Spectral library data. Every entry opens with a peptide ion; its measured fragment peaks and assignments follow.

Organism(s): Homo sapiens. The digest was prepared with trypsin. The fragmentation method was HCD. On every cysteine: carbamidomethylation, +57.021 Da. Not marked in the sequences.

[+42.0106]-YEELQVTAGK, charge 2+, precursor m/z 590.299
102.055, 62 "imm. E"
110.364, 11
120.081, 49
127.848, 9
129.102, 46 "y1-H2O"
129.502, 11
133.085, 11
136.076, 86 "imm. Y"
137.117, 23
147.113, 24 "y1"
159.092, 14
178.087, 100 "a1"
185.127, 11
199.180, 12
201.122, 13 "internal VT"
204.135, 22 "y2"
206.081, 52 "b1"
215.139, 16
228.712, 10
240.136, 9
241.080, 18 "internal EE-H2O"
249.159, 12
252.609, 11
259.092, 48 "internal EE"
275.171, 45 "y3"
335.123, 41 "b2"
354.172, 9
378.096, 12
464.165, 43 "b3"
475.285, 49 "y5"
539.781, 11
585.338, 14 "y6-H2O"
586.320, 20 "y6-NH3"
603.343, 22 "y6"
716.426, 50 "y7"
744.385, 11
845.461, 23 "y8"
920.448, 22
974.513, 39 "y9"
1067.546, 12
Posterior probability: 0.99

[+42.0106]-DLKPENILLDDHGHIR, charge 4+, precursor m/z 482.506
110.072, 28 "imm. H"
115.087, 5
120.081, 34
129.102, 59
130.050, 19 "a1"
131.118, 22
136.076, 9
158.045, 9 "b1"
158.092, 19 "y1-NH3"
159.091, 6
169.134, 31
173.128, 54
175.119, 100 "y1"
178.133, 5
183.113, 6
195.088, 10
195.114, 6
197.129, 22
199.108, 9
199.181, 58
201.123, 22
211.145, 12
212.139, 11
224.142, 5
225.123, 25
227.103, 7
227.175, 13
242.150, 59
249.123, 7
253.094, 10
270.640, 8
288.202, 27 "y2"
303.178, 38
310.175, 91 "y5++"
324.145, 13
326.196, 5
341.146, 30 "internal PEN"
350.169, 10
353.217, 11
355.235, 6
358.155, 12
358.684, 10 "y6-H2O++"
361.692, 9
367.688, 59 "y6++"
407.191, 11
407.815, 6
416.694, 8
421.282, 17
425.201, 54 "y7++"
425.262, 29 "y3"
434.997, 11
448.716, 25
449.282, 6
452.212, 7
454.232, 11 "internal PENI"
463.808, 12
464.229, 9
465.257, 10 "y4-NH3"
466.299, 11
472.737, 30 "y8-H2O++"
516.767, 7
529.272, 10
532.247, 64
537.297, 10
538.289, 56 "y9++"
546.779, 71
548.356, 7
550.281, 7
565.299, 22
568.269, 28
581.305, 33
582.321, 27
601.333, 8
603.322, 34
619.341, 76 "y5"
625.322, 11 "b5"
631.317, 10
645.413, 9
645.816, 22
646.321, 22 "b11-NH3++"
675.294, 8
678.378, 8
687.430, 11
704.323, 7
710.345, 25
715.306, 25
716.300, 6
722.331, 45 "b6-NH3"
730.390, 11
734.367, 27 "y6"
739.363, 32 "b6"
740.355, 18
760.380, 6
762.396, 11
849.390, 41 "y7"
896.425, 70
962.479, 7 "y8"
995.491, 11
1216.779, 7
1966.898, 8
Posterior probability: 0.99

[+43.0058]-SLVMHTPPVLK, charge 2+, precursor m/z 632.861
101.071, 9
104.053, 8 "imm. M"
110.072, 27 "imm. H"
115.050, 6
116.971, 6
120.081, 11
120.223, 6
121.335, 5
121.442, 5
129.103, 43 "y1-H2O"
130.086, 44 "y1-NH3"
136.076, 15
140.287, 5
141.684, 6
147.113, 100 "y1"
155.082, 11
169.134, 12 "internal PV-CO"
171.149, 42
173.129, 9
185.165, 10
196.145, 6
197.129, 29 "internal PV"
199.144, 11
199.180, 8
201.123, 30
201.728, 7
205.203, 6
214.156, 51
214.443, 6
218.150, 8
219.150, 11
224.140, 11
226.119, 86 "b2-H2O"
227.175, 8
229.118, 7
239.114, 8 "internal HT"
242.150, 49
242.186, 14 "y2-H2O"
244.129, 91 "b2"
245.315, 7
260.197, 56 "y2"
288.283, 7
300.192, 9
310.212, 9 "internal PVL"
314.171, 12
322.695, 7
338.207, 9
340.209, 7
343.197, 84 "b3"
370.154, 8 "internal MHT"
387.237, 10 "y7-H2O++"
396.242, 30 "y7++"
405.203, 10 "b7++"
441.218, 8
447.222, 6
461.762, 30 "y8++"
508.079, 7
511.296, 31 "y9++"
519.783, 73
553.371, 93 "y5"
567.839, 14 "y10++"
576.218, 7
593.330, 84
602.349, 11
603.324, 8
611.303, 12 "b5"
611.354, 69
623.333, 61
624.350, 39 "p-NH3++"
653.333, 12
654.416, 54 "y6"
655.599, 6
669.338, 11
708.356, 31
712.285, 7
712.344, 68 "b6"
755.467, 9
757.534, 7
773.465, 10 "y7-H2O"
791.478, 43 "y7"
811.364, 13
891.426, 12
909.435, 29
922.518, 69 "y8"
941.512, 10
962.509, 7
990.931, 7
1001.483, 9
1005.523, 42 "b9"
1021.583, 10 "y9"
1022.518, 43
1028.556, 9
1226.643, 10
Posterior probability: 0.99